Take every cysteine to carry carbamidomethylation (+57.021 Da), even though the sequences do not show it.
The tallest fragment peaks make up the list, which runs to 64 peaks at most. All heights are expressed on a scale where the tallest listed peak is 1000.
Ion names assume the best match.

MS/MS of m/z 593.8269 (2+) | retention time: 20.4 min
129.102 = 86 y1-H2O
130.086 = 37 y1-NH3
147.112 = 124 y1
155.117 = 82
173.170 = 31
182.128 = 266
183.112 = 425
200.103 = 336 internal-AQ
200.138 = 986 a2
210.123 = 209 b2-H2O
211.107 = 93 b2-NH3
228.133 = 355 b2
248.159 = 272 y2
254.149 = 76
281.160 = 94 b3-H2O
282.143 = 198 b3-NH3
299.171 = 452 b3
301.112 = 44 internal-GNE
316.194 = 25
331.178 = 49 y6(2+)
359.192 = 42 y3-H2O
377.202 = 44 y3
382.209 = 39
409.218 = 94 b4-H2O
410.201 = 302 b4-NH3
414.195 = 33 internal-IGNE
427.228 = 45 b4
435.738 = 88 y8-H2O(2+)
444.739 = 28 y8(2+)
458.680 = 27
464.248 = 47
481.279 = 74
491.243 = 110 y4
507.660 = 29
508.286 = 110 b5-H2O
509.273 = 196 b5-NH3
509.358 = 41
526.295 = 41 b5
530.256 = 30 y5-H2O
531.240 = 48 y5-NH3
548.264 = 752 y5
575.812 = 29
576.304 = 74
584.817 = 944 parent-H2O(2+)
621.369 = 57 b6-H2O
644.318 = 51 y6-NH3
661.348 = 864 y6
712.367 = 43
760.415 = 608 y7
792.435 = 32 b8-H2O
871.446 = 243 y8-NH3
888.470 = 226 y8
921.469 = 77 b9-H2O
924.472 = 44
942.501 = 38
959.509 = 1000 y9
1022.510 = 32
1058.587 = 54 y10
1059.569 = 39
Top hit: QVAQVIGNETK
Confidence: 99%
Mods: none
Formula: C50H87N15O18
Error: +3.3 ppm
Bond coverage: 10 of 10
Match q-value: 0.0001
Protein match: Mitochondrial carrier (mtch-1, H2KYJ5)
Taxon: Caenorhabditis elegans
Neutral mass: 1185.639 Da

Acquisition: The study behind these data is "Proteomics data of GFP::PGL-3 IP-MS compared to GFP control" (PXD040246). Material from Caenorhabditis elegans was analysed. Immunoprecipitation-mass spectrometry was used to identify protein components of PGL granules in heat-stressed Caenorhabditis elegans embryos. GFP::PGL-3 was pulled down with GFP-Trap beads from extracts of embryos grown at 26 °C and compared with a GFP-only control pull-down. Experimental condition: material: embryos; treatment: heat stress (26 °C); extract: GFP-Trap immunoprecipitation. Enzyme used for proteolysis: trypsin. MS2 spectra: HCD, acquired on Orbitrap Exploris 480.